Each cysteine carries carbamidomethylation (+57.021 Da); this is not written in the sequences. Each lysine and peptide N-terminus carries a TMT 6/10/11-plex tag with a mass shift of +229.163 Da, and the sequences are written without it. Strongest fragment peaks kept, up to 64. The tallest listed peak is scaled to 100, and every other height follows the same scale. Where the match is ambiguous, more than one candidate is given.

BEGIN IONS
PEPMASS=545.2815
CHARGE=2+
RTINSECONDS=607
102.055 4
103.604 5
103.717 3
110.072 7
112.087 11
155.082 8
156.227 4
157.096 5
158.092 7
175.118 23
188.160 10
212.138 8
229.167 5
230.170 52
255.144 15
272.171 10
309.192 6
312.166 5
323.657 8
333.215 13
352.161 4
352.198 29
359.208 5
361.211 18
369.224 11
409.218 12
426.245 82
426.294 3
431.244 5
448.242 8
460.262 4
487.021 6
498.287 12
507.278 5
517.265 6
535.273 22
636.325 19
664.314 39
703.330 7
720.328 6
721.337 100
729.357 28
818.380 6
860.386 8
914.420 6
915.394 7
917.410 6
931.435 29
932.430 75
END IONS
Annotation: 721.34 b_5 | 426.25 y_4 | 230.17 whole tag | 664.31 b_4 | 352.20 y_3-NH3 | 729.36 y_7 | 175.12 y_1 | 535.27 b_3 | 361.21 b_1 | 255.14 y_2-NH3 | 333.22 a_1 | 409.22 y_4-NH3 | 369.22 y_3 | 112.09 R-NH3 immonium | 272.17 y_2 | 448.24 b_2 | 155.08 internal-GP | 158.09 y_1-NH3 | 703.33 b_5-H2O | 517.27 b_3-H2O | 507.28 a_3 | 102.06 E immonium
Possible identities:
* MSSEGPPR - 0.99
Modified residues: only the fixed ones | Formula: C42[13C]4H77N12[15N]O15S | Theoretical neutral mass: 1088.5487 Da | Intensity explained: 66% | Bond coverage: 7 of 7 | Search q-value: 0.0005 | Protein: Ataxin 2 (ATXN2, A0A8V1A9A2) | Location: 421-428 | Taxon: Gallus gallus

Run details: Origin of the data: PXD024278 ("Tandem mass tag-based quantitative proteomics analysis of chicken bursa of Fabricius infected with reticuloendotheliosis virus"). Material from Gallus gallus was analysed. Conditions of this sample: strain: specific-pathogen-free chicken; material: bursa of Fabricius; fraction: 8. Peptides were generated by digestion with trypsin. These are HCD spectra acquired on Q Exactive Plus.